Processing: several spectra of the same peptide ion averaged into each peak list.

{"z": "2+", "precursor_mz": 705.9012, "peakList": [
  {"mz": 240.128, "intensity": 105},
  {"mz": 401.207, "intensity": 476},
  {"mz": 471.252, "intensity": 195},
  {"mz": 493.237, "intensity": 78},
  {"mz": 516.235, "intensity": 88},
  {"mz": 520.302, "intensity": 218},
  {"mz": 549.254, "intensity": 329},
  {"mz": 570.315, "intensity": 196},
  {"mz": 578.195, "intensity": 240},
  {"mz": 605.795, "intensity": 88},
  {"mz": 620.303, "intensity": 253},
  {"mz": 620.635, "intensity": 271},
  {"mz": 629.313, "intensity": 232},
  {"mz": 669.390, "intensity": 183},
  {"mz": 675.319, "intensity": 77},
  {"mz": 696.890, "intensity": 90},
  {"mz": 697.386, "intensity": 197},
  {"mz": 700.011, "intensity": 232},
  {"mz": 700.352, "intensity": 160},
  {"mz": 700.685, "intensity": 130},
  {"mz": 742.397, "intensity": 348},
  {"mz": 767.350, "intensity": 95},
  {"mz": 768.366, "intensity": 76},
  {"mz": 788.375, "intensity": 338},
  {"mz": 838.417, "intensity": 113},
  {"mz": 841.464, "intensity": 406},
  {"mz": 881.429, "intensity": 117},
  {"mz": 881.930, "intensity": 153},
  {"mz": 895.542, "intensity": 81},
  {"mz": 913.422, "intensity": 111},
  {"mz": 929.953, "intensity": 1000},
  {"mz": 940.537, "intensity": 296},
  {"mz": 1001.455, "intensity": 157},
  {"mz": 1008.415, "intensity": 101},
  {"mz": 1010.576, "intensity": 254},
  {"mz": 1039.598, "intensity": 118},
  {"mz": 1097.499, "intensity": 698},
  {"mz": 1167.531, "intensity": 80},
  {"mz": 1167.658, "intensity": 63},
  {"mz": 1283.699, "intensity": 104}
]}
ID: KDQVVVLLDPER
Probability: 99%
Mods: none
Monoisotopic mass: 1409.7878 Da
Bond coverage: 8 of 11
Order not shown by the fragments: K1-D2, P10-R12
Marked peaks: 401.207: y3, 471.252: b4, 516.235: y4, 520.302: y9(2+), 570.315: b5, 629.313: y5, 669.390: b6, 696.890: prec-18(2+), 697.386: prec-17(2+), 742.397: y6, 841.464: y7, 895.542: b8, 940.537: y8, 1010.576: b9, 1039.598: y9, 1167.658: y10

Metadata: The biological source of the sample is Zea mays. The technique used to fragment the peptides was CID.